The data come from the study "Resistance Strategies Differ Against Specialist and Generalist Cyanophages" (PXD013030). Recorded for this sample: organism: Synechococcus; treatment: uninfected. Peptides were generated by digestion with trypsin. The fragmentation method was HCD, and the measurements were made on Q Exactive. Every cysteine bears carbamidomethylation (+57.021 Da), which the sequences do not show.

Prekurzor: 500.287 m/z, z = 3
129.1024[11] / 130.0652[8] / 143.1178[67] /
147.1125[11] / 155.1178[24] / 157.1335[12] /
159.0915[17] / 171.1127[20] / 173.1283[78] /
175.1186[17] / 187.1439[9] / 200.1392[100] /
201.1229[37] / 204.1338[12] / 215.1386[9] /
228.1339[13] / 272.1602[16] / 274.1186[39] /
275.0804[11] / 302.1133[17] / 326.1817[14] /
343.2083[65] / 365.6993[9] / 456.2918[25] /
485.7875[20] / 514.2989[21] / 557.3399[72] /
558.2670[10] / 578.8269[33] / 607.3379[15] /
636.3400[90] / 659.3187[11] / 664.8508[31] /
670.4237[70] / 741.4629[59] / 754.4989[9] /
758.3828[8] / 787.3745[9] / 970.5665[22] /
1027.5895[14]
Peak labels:
y1 +R 175.1186
y3 +PA 343.2083
y4 +I 456.2918
y5 +T 557.3399
y6 +L 670.4237
y7 +A 741.4629
b2 +TV 201.1229
b3 +A 272.1602
b6 +ICN 659.3187
b7 +V 758.3828
y3-NH3 326.1817
a2 173.1283
int. VA-CO 143.1178
int. VA 171.1127
int. LT-CO 187.1439
int. LT 215.1386
int. CN 275.0804
ID: TVAICNVALTIPAR
Confidence in the match: 99%
Calculated monoisotopic mass: 1497.8337 Da
Share of listed intensity explained: 52%
Bond coverage: 9 of 13
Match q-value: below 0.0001